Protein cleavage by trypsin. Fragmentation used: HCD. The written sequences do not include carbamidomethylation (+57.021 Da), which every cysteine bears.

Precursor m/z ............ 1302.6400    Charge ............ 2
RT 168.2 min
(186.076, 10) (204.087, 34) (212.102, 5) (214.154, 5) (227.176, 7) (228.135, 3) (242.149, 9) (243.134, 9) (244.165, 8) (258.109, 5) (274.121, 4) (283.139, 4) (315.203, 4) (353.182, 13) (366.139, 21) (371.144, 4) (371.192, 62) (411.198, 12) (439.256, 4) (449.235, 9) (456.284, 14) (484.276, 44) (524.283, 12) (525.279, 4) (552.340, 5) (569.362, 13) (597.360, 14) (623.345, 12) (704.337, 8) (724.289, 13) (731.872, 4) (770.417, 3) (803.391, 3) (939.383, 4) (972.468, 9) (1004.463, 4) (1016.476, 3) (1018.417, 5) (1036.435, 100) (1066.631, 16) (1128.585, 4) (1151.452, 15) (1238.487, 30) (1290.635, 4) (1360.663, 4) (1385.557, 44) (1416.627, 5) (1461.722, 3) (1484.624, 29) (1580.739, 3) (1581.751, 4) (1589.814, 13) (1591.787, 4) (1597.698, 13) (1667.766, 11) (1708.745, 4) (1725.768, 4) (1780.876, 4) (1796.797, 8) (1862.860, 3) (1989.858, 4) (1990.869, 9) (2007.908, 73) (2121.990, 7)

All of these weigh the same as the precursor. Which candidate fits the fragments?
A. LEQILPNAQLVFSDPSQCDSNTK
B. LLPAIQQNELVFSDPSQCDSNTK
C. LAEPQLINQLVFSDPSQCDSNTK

Candidate A, LEQILPNAQLVFSDPSQCDSNTK. Matched b and y ions per candidate: 17 for A, 10 for B and 10 for C.

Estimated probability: 99%
Marked peaks: 1036.435 y9; 2007.908 y18; 371.192 b3; 1385.557 y12; 484.276 b4; 1238.487 y11; 1484.624 y13; 1151.452 y10; 456.284 a4; 597.360 b5; 1597.698 y14; 569.362 a5; 724.289 y6; 353.182 b3-H2O; 411.198 internal-PNAQ; 524.283 internal-PNAQL; 242.149 internal-QI; 1990.869 y18-NH3; 449.235 y4; 243.134 b2; 1796.797 y16; 227.176 internal-IL; 214.154 internal-QI-CO; 258.109 internal-EQ; 1018.417 y9-H2O; 212.102 internal-PN; 1725.768 y15; 1708.745 y15-NH3; 1989.858 y18-H2O; 283.139 internal-PNA; 939.383 y8; 1004.463 y18 2+